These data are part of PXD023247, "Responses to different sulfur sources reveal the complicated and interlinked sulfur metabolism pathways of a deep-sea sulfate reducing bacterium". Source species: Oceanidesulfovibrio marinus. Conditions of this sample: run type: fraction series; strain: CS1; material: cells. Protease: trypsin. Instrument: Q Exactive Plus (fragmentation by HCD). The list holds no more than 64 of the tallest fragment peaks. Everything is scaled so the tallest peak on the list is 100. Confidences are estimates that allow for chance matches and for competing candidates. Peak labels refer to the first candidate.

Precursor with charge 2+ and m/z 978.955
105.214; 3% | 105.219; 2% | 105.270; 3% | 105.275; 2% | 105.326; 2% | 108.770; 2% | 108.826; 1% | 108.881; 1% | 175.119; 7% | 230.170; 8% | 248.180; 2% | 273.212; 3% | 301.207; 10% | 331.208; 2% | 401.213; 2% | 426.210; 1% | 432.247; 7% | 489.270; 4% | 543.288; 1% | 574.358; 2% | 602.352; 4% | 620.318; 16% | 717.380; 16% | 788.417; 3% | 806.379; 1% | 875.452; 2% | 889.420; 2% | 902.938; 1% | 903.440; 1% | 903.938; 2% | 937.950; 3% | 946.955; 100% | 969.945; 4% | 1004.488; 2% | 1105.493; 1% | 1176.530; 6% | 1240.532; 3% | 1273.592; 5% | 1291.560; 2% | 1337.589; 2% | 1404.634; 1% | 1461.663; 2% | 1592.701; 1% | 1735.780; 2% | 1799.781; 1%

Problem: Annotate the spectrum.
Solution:
y1: 175.119
y3: 331.208
y6: 620.318
y8: 806.379
y12: 1240.532
b1: 301.207
b2: 432.247
b3: 489.270
b4: 602.352
b5: 717.380
b6: 788.417
b7: 875.452
b8: 1004.488
b11: 1337.589
y4-NH3: 401.213
y9-CH4SO: 889.420
y11-CH4SO: 1105.493
y12-CH4SO: 1176.530
y13-CH4SO: 1291.560
y14-CH4SO: 1404.634
y15-CH4SO: 1461.663
y16-CH4SO: 1592.701
b11-CH4SO: 1273.592
a1: 273.212
a4: 574.358
precursor-CH4SO^2: 946.955
precursor-H2O^2: 969.945
cleaved tag: 230.170

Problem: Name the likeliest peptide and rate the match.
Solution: (+229.16)-AMGLDASEM(+15.99)ADMASGVR
Chance of being right: 0.99

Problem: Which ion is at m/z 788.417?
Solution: Peak at m/z 788.417, assigned b6: the first 6 residues (AMGLDA), charge 1+.

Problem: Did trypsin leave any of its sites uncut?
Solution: The peptide contains none.

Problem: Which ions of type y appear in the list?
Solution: y1, y3, y6, y8 and y12.